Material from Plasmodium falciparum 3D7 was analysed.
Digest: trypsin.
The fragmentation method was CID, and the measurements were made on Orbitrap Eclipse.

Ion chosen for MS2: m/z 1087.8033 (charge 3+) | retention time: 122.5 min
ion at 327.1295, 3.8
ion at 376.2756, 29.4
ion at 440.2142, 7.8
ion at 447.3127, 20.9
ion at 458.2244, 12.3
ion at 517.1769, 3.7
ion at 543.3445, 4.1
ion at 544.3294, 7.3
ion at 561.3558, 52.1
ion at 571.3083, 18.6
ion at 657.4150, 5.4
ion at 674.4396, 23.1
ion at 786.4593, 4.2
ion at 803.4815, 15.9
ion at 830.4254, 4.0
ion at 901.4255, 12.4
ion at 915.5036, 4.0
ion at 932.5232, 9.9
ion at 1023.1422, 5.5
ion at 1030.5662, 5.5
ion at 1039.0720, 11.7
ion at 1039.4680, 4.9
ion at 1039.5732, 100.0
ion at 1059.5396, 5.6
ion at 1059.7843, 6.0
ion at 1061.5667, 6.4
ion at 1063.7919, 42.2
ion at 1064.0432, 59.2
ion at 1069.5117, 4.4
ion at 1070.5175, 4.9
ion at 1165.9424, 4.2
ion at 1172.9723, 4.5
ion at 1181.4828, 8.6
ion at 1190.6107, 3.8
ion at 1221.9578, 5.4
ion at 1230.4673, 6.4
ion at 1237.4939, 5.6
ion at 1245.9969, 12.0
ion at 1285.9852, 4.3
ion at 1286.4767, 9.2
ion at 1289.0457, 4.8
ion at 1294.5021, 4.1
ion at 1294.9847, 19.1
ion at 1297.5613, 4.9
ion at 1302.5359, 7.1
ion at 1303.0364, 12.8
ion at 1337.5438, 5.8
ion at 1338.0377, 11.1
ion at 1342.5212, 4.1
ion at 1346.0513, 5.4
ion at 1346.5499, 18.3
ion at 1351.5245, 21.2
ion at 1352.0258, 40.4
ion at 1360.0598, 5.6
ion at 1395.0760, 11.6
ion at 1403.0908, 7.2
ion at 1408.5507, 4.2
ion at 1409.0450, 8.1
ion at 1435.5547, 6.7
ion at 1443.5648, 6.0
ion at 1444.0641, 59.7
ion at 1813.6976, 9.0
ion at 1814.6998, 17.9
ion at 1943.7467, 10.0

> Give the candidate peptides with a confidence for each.
1) [+42.0106]-SNTLISNES[+79.9663]VHNS[+79.9663]EVEEEEEEINAK[+229.1629] (0.98)

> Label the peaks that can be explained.
327.1295 (b3-H2O+), 376.2756 (y1+), 440.2142 (b4-H2O+), 447.3127 (y2+), 458.2244 (b4+), 517.1769 (EEEE internal), 543.3445 (y3-H2O+), 544.3294 (y3-NH3+), 561.3558 (y3+), 571.3083 (b5+), 657.4150 (y4-NH3+), 674.4396 (y4+), 786.4593 (y5-NH3+), 803.4815 (y5+), 901.4255 (b8+), 915.5036 (y6-NH3+), 932.5232 (y6+), 1061.5667 (y7+), 1069.5117 (b10-H3PO4+), 1070.5175 (b10-H3PO4+ isotope), 1190.6107 (y8+), 1302.5359 (y19++), 1303.0364 (y19++ isotope), 1337.5438 (y20-NH3++), 1338.0377 (y20-NH3++ isotope), 1342.5212 (b22-NH3++), 1346.0513 (y20++), 1443.5648 (b24++), 1813.6976 (b15+), 1814.6998 (b15+ isotope)

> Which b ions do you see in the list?
b4, b5, b8, b15 and b24.

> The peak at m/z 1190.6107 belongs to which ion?
The ion at m/z 1190.6107 is y8+, corresponding to the last 8 residues (EEEEINAK), charge 1+.

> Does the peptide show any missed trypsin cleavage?
Zero.

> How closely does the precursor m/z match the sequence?
The mass error is +0.9 ppm, as the calculated m/z is 1087.8023.